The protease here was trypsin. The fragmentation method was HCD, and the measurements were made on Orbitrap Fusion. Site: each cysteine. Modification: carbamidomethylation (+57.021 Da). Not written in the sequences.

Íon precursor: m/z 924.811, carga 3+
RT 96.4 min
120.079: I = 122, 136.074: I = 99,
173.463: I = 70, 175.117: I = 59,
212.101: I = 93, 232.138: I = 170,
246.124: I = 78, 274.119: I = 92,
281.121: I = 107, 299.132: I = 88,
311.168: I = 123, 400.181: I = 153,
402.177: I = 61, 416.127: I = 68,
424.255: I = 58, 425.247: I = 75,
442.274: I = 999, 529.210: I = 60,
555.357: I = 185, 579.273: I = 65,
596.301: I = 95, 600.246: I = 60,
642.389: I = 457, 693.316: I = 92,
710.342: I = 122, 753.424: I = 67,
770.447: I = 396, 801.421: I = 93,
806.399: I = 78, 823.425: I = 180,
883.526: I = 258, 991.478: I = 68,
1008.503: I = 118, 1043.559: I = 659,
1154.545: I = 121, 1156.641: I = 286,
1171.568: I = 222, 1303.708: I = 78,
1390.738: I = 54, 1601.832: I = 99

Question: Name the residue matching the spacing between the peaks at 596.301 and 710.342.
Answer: Subtraction gives 114.041, which matches the residue mass of asparagine (N) (114.043).

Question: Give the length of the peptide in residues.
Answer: Residues: 25.

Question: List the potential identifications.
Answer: IDGNPVNLGQYPNSFICLQSLPIGR
Match probability: 0.99

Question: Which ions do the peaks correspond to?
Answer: imm F 120.079 | imm Y 136.074 | y1 175.117 | internal NP 212.101 | y2 232.138 | internal IC-CO 246.124 | internal IC 274.119 | internal PNS-H2O 281.121 | internal PNS 299.132 | internal NPV 311.168 | b4 400.181 | internal CLQ 402.177 | internal PVNL 424.255 | y4-NH3 425.247 | y4 442.274 | y5 555.357 | b6-NH3 579.273 | b6 596.301 | y6 642.389 | b7-NH3 693.316 | b7 710.342 | y7-NH3 753.424 | y7 770.447 | y14²⁺ 801.421 | b8-NH3 806.399 | b8 823.425 | y8 883.526 | b10-NH3 991.478 | b10 1008.503 | y9 1043.559 | b11-NH3 1154.545 | y10 1156.641 | b11 1171.568 | y11 1303.708 | y12 1390.738 | y14 1601.832

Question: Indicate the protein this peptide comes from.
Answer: Mimecan (ROHU_013002, A0A498N7R3), residues 205 to 229.

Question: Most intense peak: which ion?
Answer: The ion y4 accounts for m/z 442.274: the last 4 residues (PIGR), charge 1+.

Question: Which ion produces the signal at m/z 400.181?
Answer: For m/z 400.181, the assignment is b4: the first 4 residues (IDGN), charge 1+.

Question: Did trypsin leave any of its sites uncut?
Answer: Missed sites: 0.